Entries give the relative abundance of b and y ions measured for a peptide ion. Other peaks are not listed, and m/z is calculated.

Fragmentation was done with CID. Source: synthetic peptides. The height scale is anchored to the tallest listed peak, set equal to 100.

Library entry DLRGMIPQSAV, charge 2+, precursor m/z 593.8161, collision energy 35
189.123 1 y2
229.118 1 b2
276.155 1 y3
287.144 1 b5++
385.219 3 b3
392.213 1 b7++
404.214 1 y4
442.241 1 b4
456.242 2 b8++
479.761 1 y9++
499.758 8 b9++
501.267 82 y5
535.277 57 b10++
573.281 6 b5
614.351 5 y6
686.365 100 b6
745.391 1 y7
783.418 1 b7
802.413 2 y8
911.477 7 b8
958.514 1 y9
998.509 4 b9
1069.546 1 b10
1071.598 1 y10

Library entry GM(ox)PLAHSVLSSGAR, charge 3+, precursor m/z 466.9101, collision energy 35
152.092 1 y3++
175.119 1 y1
195.608 1 y4++
205.064 9 b2
239.124 1 y5++
246.156 1 y2
295.666 2 y6++
302.117 1 b3
303.178 1 y3
312.152 1 b6++
345.201 1 y7++
355.668 1 b7++
388.717 1 y8++
390.210 2 y4
405.202 8 b8++
415.201 1 b4
457.246 4 y9++
461.744 2 b9++
477.242 4 y5
486.238 1 b5
492.765 1 y10++
505.260 2 b10++
548.776 1 b11++
549.307 1 y11++
577.287 1 b12++
590.326 6 y6
597.833 100 y12++
612.806 1 b13++
671.351 1 y13++
689.394 1 y7
710.329 1 b7
776.426 1 y8
809.397 1 b8
913.485 1 y9
922.482 1 b9
984.522 1 y10

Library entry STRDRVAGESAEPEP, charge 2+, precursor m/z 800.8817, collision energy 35
245.113 1 y2
342.166 5 y3
345.188 2 b3
422.225 1 b8++
460.215 17 b4
471.209 1 y4
486.746 9 b9++
530.263 5 b10++
542.246 1 y5
565.781 8 b11++
571.278 1 y11++
616.316 19 b5
629.278 1 y6
630.302 98 b12++
678.829 7 b13++
706.842 4 y13++
715.385 1 b6
743.350 100 b14++
757.366 2 y14++
758.320 1 y7
843.443 2 b8
886.379 1 y9
972.486 4 b9
985.447 1 y10
1059.518 1 b10
1130.555 3 b11
1141.548 20 y11
1256.575 2 y12
1259.597 3 b12
1356.650 1 b13
1485.693 1 b14

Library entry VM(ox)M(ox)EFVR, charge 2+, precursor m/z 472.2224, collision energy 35
175.119 10 y1
247.111 19 b2
274.187 8 y2
349.171 2 y5++
394.146 5 b3
421.256 12 y3
422.688 61 y6++
523.189 6 b4
550.298 16 y4
670.258 7 b5
697.334 100 y5
769.326 11 b6
844.369 8 y6

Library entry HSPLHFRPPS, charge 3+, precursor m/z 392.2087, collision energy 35
203.103 3 y2
218.121 1 b4++
225.098 14 b2
286.651 56 b5++
300.155 11 y3
302.166 2 y5++
322.151 1 b3
360.185 8 b6++
370.696 61 y6++
427.238 4 y7++
435.235 71 b4
438.235 7 b7++
456.257 22 y4
475.764 19 y8++
486.762 3 b8++
519.280 50 y9++
535.288 1 b9++
572.294 5 b5
603.325 100 y5
719.362 1 b6
740.384 6 y6
853.468 1 y7
950.521 1 y8

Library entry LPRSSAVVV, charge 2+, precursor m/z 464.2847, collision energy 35
211.144 1 b2
217.155 11 y2
306.677 1 b6++
316.223 1 y3
356.211 6 b7++
367.245 1 b3
387.260 1 y4
405.745 100 b8++
407.743 1 y8++
454.277 2 b4
541.309 1 b5
561.324 1 y6
612.346 2 b6
711.415 40 b7
717.425 1 y7
810.483 15 b8
814.478 1 y8

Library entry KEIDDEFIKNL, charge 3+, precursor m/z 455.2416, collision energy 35
132.102 2 y1
186.118 1 b3++
244.166 14 y4++
246.145 3 y2
258.145 2 b2
301.145 1 b5++
317.700 45 y5++
365.666 18 b6++
371.229 7 b3
374.240 39 y3
382.221 1 y6++
439.201 50 b7++
439.735 50 y7++
486.256 9 b4
487.324 77 y4
495.743 26 b8++
497.248 6 y8++
559.790 22 b9++
601.283 9 b5
616.812 100 b10++
618.311 23 y10++
634.392 27 y5
730.325 57 b6
763.435 1 y6
877.394 17 b7
878.462 9 y7
990.478 2 b8
993.489 1 y8
1118.573 1 b9

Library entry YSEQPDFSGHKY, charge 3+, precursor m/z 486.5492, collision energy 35
182.081 3 y1
224.121 2 y3++
251.103 14 b2
296.148 2 y5++
310.176 4 y2
369.682 16 y6++
380.145 2 b3
427.196 1 y7++
447.235 1 y3
475.722 37 y8++
504.257 4 y4
508.204 7 b4
539.751 6 y9++
574.736 1 b10++
591.289 6 y5
604.273 50 y10++
605.257 31 b5
638.783 8 b11++
647.789 100 y11++
720.284 6 b6
738.357 4 y6
853.384 1 y7
867.352 1 b7
950.437 9 y8
954.384 1 b8
1011.405 1 b9
1078.495 1 y9
1148.464 1 b10

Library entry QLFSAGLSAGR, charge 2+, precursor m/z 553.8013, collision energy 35
175.119 7 y1
232.140 35 y2
242.150 20 b2
252.150 1 y5++
303.178 36 y3
316.180 10 y7++
389.218 27 b3
390.210 75 y4
433.230 27 y9++
476.250 44 b4
489.772 9 y10++
503.294 45 y5
547.287 17 b5
560.315 100 y6
604.309 13 b6
631.352 42 y7
717.393 14 b7
718.384 58 y8
804.425 8 b8
865.453 70 y9
875.462 7 b9
932.484 5 b10
978.537 4 y10

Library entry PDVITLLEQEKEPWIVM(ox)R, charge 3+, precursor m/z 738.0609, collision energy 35
211.115 1 y3++
213.087 5 b2
312.155 18 b3
322.154 1 y2
409.223 24 y6++
421.223 7 y3
425.239 9 b4
473.744 1 y7++
526.287 4 b5
534.307 9 y4
537.792 6 y8++
602.313 4 y9++
639.371 13 b6
666.342 8 y10++
698.372 32 b12++
720.386 25 y5
730.864 10 y11++
746.898 3 b13++
752.455 6 b7
787.406 31 y12++
817.439 38 y6
839.938 2 b14++
843.948 29 y13++
881.498 4 b8
894.472 100 y14++
896.480 7 b15++
946.482 10 y7
951.014 65 y15++
1000.548 64 y16++
1009.556 2 b9
1019.532 2 b17++
1058.061 22 y17++
1074.576 3 y8
1138.599 5 b10
1203.619 1 y9
1266.694 3 b11
1331.678 1 y10
1395.737 11 b12
1492.789 1 b13

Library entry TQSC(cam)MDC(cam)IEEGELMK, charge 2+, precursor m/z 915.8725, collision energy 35
278.153 7 y2
317.146 6 b3
391.237 29 y3
418.197 1 y7++
474.739 7 y8++
477.176 8 b4
520.280 9 y4
554.754 4 y9++
577.301 49 y5
608.217 11 b5
612.268 3 y10++
706.344 61 y6
723.244 34 b6
757.803 19 y12++
801.319 98 y13++
835.387 93 y7
865.349 33 y14++
948.471 27 y8
996.358 28 b8
1108.501 60 y9
1125.401 34 b9
1223.528 69 y10
1254.443 24 b10
1311.465 7 b11
1354.569 35 y11
1440.508 29 b12
1514.599 37 y12
1553.592 15 b13
1601.631 100 y13
1684.632 13 b14

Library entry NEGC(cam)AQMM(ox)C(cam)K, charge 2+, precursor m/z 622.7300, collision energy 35
244.093 19 b2
301.114 6 b3
307.143 15 y2
357.143 2 y5++
454.179 41 y3
461.145 17 b4
472.676 2 y7++
501.187 15 y8++
532.182 15 b5
565.708 13 y9++
585.219 55 y4
660.241 14 b6
713.278 38 y5
784.315 60 y6
791.281 10 b7
938.316 13 b8
944.346 22 y7
1001.367 100 y8
1098.347 10 b9